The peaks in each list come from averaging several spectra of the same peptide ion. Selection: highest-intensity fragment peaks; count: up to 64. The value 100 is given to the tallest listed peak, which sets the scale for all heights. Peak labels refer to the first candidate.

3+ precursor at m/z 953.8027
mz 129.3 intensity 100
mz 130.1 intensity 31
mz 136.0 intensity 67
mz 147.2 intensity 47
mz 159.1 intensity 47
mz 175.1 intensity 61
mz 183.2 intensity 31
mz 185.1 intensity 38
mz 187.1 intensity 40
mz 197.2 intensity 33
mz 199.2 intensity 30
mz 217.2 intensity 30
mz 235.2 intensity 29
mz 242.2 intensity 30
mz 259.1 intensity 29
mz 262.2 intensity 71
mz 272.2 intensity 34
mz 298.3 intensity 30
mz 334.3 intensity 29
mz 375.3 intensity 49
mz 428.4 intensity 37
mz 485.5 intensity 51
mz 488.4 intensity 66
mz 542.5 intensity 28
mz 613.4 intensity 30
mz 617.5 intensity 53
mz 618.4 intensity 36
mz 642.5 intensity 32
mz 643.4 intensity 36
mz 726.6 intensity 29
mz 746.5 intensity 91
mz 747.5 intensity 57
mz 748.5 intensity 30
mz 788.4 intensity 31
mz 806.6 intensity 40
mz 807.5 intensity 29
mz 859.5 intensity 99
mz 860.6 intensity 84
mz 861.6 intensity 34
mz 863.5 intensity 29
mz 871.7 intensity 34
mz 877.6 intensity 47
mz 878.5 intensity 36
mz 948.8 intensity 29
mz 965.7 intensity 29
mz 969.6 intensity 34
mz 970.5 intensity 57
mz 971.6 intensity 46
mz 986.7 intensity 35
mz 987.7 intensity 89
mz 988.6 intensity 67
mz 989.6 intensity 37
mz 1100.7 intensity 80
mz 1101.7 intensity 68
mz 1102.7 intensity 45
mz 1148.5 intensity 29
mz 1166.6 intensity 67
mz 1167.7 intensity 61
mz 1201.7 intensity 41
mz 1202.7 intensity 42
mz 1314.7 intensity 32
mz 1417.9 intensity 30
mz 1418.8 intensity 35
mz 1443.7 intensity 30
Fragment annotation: 147.2: y1, 262.2: y2, 375.3: y3, 488.4: y4, 617.5: y5, 746.5: y6, 859.5: y7, 987.7: y8, 1100.7: y9, 1201.7: y10, 1417.9: y12, 948.8: y16 2+, 428.4: b3, 542.5: b4, 643.4: b5, 806.6: b6, 877.6: b7, 1166.6: b10, 298.3: b2-NH3, 1148.5: b10-H2O, 136.0: imm Y, 159.1: imm W, 747.5: y6 isotope, 988.6: y8 isotope, 1101.7: y9 isotope, 1167.7: b10 isotope
Peptide matches:
- KWINTYASSDFEDTTLQIEELLDK (near certain, 99%)
Modifications: none
Molecular formula: C128H195N29O45

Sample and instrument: The sample is from Zea mays. Spectra were acquired by HCD fragmentation. Expect fragment mass errors of up to 0.5 m/z.